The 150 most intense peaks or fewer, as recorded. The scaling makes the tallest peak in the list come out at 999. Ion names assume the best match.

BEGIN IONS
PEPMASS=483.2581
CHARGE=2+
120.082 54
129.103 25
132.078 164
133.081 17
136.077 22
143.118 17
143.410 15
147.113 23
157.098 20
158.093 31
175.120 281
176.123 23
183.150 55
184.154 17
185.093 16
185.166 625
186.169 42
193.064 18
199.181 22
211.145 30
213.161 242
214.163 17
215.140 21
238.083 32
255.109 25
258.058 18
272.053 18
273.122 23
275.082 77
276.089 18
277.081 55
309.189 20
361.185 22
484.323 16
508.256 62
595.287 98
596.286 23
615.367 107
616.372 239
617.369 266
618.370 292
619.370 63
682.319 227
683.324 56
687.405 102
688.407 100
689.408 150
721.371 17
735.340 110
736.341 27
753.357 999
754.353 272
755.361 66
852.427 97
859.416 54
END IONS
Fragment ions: 120.082 F immonium, 158.093 y1-NH3, 175.120 y1, 176.123 y1 isotope, 185.166 a2, 186.169 a2 isotope, 213.161 b2, 214.163 b2 isotope, 273.122 y2-NH3, 361.185 y3, 508.256 y4, 595.287 y5, 596.286 y5 isotope, 682.319 y6, 683.324 y6 isotope, 735.340 y7-H2O, 736.341 y7-H2O isotope, 753.357 y7, 852.427 y8
Best candidate: LVASSFADR
Match confidence: 0.99
Alternative assignments: none found
Molecular formula: C42H68N12O14
Monoisotopic mass: 964.4978 Da
Error: +4.0 ppm
Matched intensity: 55%
Bonds covered: 7 of 8
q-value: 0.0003
Order not fixed by the main ion series: A7-D8

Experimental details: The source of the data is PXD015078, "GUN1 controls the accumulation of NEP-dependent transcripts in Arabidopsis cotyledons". The sample comes from Arabidopsis thaliana. Conditions of this sample: strain: Col-0; genotype: wild type; material: seedlings (cotyledons); treatment: lincomycin; time: 6 days after sowing; extract: soluble protein fraction. Digested with trypsin. The mass spectrometer used for acquisition was Q Exactive.